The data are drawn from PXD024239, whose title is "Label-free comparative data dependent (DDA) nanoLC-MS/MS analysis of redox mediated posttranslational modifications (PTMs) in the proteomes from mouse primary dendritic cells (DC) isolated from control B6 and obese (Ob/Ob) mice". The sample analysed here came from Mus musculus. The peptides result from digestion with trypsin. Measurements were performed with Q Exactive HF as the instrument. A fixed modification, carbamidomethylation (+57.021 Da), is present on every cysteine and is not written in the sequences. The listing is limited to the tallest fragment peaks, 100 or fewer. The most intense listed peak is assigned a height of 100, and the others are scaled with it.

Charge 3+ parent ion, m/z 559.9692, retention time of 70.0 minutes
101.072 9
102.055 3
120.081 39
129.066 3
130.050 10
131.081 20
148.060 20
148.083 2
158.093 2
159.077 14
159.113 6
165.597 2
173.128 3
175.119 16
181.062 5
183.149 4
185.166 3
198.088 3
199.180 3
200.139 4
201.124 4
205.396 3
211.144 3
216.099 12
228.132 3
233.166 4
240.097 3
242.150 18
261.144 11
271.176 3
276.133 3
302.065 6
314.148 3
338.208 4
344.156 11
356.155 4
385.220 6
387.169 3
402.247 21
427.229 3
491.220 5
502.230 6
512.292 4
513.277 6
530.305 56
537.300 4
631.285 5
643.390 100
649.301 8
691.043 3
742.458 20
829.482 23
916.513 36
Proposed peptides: {"SASQQFLSSVIQNLR": 0.99}
PTMs: none
Monoisotopic mass: 1676.8846 Da
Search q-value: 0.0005
From protein: 26S proteasome non-ATPase regulatory subunit 1 (Psmd1, Q3TXS7)
Position in protein: 255-269
Species: Mus musculus
Stretches of unproven order: S1-A2, S3-Q5, N13-L14
Peak labels: 175.119 = y1; 402.247 = y3; 530.305 = y4; 643.390 = y5; 742.458 = y6; 829.482 = y7; 916.513 = y8; 159.077 = b2; 502.230 = b5; 649.301 = b6; 158.093 = y1-NH3; 271.176 = y2-NH3; 385.220 = y3-NH3; 512.292 = y4-H2O; 513.277 = y4-NH3; 356.155 = b4-H2O; 631.285 = b6-H2O; 131.081 = a2; 173.128 = int. LS-CO; 198.088 = int. SQ-H2O; 201.124 = int. LS; 216.099 = int. SQ; 242.150 = int. IQ; 276.133 = int. QF; 344.156 = int. SQQ; 101.072 = Q immonium; 120.081 = F immonium